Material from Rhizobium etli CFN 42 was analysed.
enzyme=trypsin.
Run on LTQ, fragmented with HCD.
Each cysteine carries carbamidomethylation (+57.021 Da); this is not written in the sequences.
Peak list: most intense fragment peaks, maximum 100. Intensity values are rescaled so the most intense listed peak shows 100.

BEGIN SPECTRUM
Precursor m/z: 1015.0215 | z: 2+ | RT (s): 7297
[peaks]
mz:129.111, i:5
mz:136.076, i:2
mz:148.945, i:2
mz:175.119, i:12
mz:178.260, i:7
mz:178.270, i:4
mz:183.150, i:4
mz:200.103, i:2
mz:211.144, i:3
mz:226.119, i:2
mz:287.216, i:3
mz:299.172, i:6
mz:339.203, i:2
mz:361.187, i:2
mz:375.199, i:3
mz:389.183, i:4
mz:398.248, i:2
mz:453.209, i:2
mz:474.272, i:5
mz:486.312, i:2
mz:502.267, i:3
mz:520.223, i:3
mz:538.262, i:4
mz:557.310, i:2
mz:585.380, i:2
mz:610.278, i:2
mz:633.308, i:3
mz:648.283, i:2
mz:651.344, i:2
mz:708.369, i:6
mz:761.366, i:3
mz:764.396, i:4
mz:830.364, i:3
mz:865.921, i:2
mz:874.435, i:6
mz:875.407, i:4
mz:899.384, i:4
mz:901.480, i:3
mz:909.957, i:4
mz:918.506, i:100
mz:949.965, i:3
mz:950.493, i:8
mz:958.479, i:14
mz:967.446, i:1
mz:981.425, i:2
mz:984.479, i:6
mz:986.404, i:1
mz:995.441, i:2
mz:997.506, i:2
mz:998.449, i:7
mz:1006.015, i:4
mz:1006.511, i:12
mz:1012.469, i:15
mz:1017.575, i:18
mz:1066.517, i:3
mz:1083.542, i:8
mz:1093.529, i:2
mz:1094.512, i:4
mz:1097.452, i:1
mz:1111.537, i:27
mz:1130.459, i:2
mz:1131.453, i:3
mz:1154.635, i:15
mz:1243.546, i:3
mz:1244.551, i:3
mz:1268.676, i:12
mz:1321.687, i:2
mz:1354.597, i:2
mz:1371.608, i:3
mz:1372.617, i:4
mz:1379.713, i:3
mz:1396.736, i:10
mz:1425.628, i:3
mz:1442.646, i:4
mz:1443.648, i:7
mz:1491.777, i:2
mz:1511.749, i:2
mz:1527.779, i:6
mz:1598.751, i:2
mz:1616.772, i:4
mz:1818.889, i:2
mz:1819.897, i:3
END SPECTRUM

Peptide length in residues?
A total of 18 residues.

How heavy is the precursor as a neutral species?
2028.028 Da, the result of (m/z minus 1.00728) times 2.

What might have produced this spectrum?
  LPAGYMQNHVPLGLYAER 99%

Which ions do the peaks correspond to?
136.076 (Imm-Y) | 175.119 (y1) | 183.150 (a2) | 211.144 (b2) | 226.119 (internal PAG) | 339.203 (b4) | 375.199 (y3) | 389.183 (internal PAGY) | 474.272 (a5) | 502.267 (b5) | 520.223 (internal PAGYM) | 538.262 (y4) | 633.308 (b6) | 648.283 (internal PAGYMQ) | 651.344 (y5) | 708.369 (y6) | 761.366 (b7) | 764.396 (y13 2+) | 865.921 (y15-NH3 2+) | 874.435 (y15 2+) | 875.407 (b8) | 901.480 (y8-NH3) | 909.957 (y16 2+) | 918.506 (y8) | 949.965 (y17-NH3 2+) | 958.479 (y17 2+) | 984.479 (a9) | 995.441 (b9-NH3) | 1006.015 (prec-H2O 2+) | 1006.511 (prec-NH3 2+) | 1012.469 (b9) | 1017.575 (y9) | 1083.542 (a10) | 1093.529 (b10-H2O) | 1094.512 (b10-NH3) | 1111.537 (b10) | 1154.635 (y10) | 1268.676 (y11) | 1379.713 (y12-NH3) | 1396.736 (y12) | 1491.777 (b14) | 1527.779 (y13) | 1818.889 (y16) | 1819.897 (y16 13C)

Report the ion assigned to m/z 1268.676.
m/z: 1268.676 | Ion: y11 | Description: the last 11 residues (NHVPLGLYAER), charge 1+

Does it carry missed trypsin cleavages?
Missed cleavages: none.